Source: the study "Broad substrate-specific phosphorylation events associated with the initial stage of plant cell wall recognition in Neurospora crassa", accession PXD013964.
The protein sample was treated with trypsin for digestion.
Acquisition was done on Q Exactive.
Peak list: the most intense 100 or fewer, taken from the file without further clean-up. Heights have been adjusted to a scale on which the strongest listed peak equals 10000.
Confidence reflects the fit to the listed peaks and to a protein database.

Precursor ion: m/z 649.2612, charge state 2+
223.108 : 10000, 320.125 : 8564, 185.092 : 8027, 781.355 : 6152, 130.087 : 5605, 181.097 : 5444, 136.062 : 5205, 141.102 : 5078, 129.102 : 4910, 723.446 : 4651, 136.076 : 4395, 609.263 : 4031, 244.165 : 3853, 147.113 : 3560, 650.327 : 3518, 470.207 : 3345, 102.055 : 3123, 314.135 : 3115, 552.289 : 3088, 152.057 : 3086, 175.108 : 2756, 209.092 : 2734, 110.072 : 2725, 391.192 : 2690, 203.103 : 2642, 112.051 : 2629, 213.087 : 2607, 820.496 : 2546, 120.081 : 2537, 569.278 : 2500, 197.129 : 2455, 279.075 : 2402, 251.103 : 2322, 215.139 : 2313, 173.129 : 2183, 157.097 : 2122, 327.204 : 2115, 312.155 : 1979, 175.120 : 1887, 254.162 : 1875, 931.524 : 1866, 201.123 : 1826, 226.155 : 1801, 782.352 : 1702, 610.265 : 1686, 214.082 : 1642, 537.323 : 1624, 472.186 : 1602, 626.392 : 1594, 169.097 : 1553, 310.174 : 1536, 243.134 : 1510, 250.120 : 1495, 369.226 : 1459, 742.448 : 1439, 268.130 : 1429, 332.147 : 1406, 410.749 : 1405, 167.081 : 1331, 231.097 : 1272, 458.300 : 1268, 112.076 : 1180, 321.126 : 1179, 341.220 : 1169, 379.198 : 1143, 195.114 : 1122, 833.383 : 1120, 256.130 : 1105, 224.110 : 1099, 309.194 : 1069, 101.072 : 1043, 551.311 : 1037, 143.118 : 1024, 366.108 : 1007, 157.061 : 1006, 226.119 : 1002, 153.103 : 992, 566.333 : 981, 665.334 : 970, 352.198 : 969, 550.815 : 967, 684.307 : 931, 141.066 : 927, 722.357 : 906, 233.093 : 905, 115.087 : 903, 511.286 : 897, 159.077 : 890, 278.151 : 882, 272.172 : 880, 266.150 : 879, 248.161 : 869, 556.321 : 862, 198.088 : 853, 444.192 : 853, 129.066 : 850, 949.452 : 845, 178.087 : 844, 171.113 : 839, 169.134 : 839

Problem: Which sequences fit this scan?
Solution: SYS[Phospho]VPDVC[Carbamidomethyl]YK (0.95)

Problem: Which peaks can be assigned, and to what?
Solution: 129.102 (y1-18) | 130.087 (y1-17) | 136.076 (imm. Y) | 147.113 (y1) | 223.108 (a2) | 224.110 (a2 isotope) | 233.093 (b2-18) | 251.103 (b2) | 310.174 (y2) | 312.155 (int(VPD)) | 320.125 (b3-98) | 321.126 (b3-98 isotope) | 470.207 (y3) | 472.186 (int(PDVC[Carbamidomethyl])) | 569.278 (y4) | 684.307 (y5) | 781.355 (y6) | 782.352 (y6 isotope) | 949.452 (y8-98)

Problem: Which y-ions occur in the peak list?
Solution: y1, y2, y3, y4, y5 and y6.

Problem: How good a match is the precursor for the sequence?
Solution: The mass error is -1.5 ppm, as the calculated m/z is 649.2622.

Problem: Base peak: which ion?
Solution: The annotation at m/z 223.108 is a2, which stands for the first 2 residues (SY), charge 1+, minus CO.

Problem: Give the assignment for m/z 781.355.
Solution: Peak at m/z 781.355, assigned y6: the last 6 residues (PDVCYK), charge 1+.